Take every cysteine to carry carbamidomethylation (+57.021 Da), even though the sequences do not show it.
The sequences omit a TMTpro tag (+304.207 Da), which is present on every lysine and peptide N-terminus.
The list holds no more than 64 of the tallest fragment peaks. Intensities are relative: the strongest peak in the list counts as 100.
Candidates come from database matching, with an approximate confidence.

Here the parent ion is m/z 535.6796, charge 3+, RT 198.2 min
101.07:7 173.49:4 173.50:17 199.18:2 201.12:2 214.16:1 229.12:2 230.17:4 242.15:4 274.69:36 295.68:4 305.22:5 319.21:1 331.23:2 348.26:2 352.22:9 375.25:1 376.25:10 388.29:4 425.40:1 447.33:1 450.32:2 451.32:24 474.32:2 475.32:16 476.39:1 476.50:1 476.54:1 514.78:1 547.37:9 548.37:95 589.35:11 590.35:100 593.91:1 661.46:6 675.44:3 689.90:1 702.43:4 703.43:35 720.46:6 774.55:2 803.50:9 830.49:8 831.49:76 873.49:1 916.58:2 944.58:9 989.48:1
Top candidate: AVDLQILPK
Match confidence: 0.99
Formula: C62[13C]14H131N13[15N]4O19
Calculated monoisotopic mass: 1604.0158 Da
Share of listed intensity explained: 82%
Bond coverage: 8 of 8
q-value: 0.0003
Source protein: Large ribosomal subunit protein eL6 (Rpl6, P47911)
Protein positions: 260-268
Residues the ladder does not order: none
Interpreted peaks: immonium Q (101.07), int(DL-28) (201.12), int(LQ-28) (214.16), int(DL) (229.12), int(LQ) (242.15), y_2^2 (274.69), cleaved tag (305.22), y_3^2 (331.23), a_1 (348.26), b_1 (376.25), a_2 (447.33), y_1 (451.32), b_2 (475.32), y_2 (548.37), b_3 (590.35), y_3 (661.46), a_4 (675.44), b_4 (703.43), y_4 (774.55), a_5 (803.50), b_5 (831.49), a_6 (916.58), b_6 (944.58)

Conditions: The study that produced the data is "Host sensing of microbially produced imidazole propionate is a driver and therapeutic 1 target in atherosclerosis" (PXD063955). The sample was prepared from Mus musculus. The proteins were cleaved with trypsin. Instrument used: Orbitrap Fusion. Fragmentation used: HCD.